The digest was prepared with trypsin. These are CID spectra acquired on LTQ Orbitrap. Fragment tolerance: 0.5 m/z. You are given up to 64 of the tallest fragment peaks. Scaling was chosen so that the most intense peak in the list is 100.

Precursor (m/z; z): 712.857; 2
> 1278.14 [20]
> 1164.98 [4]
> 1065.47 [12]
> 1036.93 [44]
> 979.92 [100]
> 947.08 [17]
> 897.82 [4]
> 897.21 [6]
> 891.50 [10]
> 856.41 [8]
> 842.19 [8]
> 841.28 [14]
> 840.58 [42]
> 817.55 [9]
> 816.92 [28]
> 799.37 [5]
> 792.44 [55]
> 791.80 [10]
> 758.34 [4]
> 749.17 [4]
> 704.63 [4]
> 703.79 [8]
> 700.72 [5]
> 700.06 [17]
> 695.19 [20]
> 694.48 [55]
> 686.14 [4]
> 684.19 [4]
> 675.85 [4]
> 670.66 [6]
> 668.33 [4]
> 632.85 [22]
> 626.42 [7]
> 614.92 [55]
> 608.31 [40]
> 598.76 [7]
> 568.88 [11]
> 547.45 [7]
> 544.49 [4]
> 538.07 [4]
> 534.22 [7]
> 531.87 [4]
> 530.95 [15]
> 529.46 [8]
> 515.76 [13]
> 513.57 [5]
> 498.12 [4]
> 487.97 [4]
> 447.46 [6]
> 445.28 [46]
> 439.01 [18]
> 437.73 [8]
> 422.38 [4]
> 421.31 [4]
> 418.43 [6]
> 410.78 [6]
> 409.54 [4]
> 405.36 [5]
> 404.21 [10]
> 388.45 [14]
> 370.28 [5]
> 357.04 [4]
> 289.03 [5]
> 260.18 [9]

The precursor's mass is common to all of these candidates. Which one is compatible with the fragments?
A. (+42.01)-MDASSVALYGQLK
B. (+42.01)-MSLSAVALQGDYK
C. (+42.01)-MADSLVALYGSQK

(A)
Ion types: b and y; matched: 16 for A, 5 for B and 5 for C.

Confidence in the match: 99%
Matched peaks:
260.18: y_2
388.45: y_3
445.28: y_4
608.31: y_5
792.44: y_7
891.50: y_8
1065.47: y_10
568.88: y_11++
626.42: y_12++
289.03: b_2
534.22: b_5
817.55: b_8
370.28: y_3-H2O
686.14: b_7-H2O
799.37: b_8-H2O
703.79: precursor-H2O++